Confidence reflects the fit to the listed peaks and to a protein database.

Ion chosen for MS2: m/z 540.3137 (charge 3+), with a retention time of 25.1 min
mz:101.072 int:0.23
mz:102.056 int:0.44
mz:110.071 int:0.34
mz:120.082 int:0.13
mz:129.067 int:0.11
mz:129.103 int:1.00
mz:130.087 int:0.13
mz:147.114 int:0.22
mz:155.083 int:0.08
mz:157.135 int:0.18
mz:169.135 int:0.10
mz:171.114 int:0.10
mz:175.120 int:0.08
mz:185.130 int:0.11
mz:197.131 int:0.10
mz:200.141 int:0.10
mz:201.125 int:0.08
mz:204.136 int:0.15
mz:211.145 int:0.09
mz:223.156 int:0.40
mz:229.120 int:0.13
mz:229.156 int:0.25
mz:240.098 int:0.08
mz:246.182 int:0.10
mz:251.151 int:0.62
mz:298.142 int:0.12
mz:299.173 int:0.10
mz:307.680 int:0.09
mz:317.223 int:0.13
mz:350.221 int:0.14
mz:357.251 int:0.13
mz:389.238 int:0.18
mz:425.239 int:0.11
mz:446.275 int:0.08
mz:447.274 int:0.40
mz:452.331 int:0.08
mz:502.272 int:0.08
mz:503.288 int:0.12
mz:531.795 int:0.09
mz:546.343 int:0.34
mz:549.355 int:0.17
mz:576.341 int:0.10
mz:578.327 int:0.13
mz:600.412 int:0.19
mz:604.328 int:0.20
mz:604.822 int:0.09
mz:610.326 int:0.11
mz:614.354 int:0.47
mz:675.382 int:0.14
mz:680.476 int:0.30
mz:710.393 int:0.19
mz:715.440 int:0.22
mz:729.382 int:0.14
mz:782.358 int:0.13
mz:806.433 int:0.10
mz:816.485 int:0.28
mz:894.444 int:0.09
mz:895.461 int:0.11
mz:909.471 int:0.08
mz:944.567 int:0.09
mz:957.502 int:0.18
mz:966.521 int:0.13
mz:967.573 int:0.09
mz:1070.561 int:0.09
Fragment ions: y1-H2O = 129.103, y6 = 614.354, E immonium = 102.056, H immonium = 110.071, y1 = 147.114, y11++ = 604.328, y13++ = 710.393, y9 = 957.502, b7++ = 389.238, b5 = 549.355, y2 = 204.136, y7 = 729.382, VIH internal = 350.221, y3 = 317.223, b11-H2O++ = 578.327, y1-NH3 = 130.087, b9++ = 503.288, PAE internal = 298.142, b2 = 200.141, y6++ = 307.680
Putative peptide: AKVIHIDIDPAEIGK - 0.99
PTMs: none
Calculated mass: 1617.9090 Da
Error: +6.3 ppm
Cleavages seen: 10 of 14
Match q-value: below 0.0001
Protein: Acetolactate synthase (DEACI_2331, A0A8S0WP40)
Protein positions: 309-323
Order not fixed by the main ion series: A1-K2, V3-I4, P10-E12
Apparently also in the isolation window: HIPVVEQTDAGLLVK, charge 3, m/z 540.32; its peaks: y2 = 246.182, b2 = 251.151, b4 = 447.274, b5 = 546.343, y6 = 600.412, y7 = 715.440, y8 = 816.485

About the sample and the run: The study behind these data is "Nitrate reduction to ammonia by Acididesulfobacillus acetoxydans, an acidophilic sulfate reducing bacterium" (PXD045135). Sample from Acididesulfobacillus acetoxydans. Sample details: strain: DSM 29876; material: cells; medium: anoxic basal medium with glycerol and yeast extract; time: mid-exponential phase; treatment: nitrate as electron acceptor (20 mM nitrate). Digestion enzyme: trypsin. The fragmentation method was HCD, and the measurements were made on Orbitrap Exploris 480.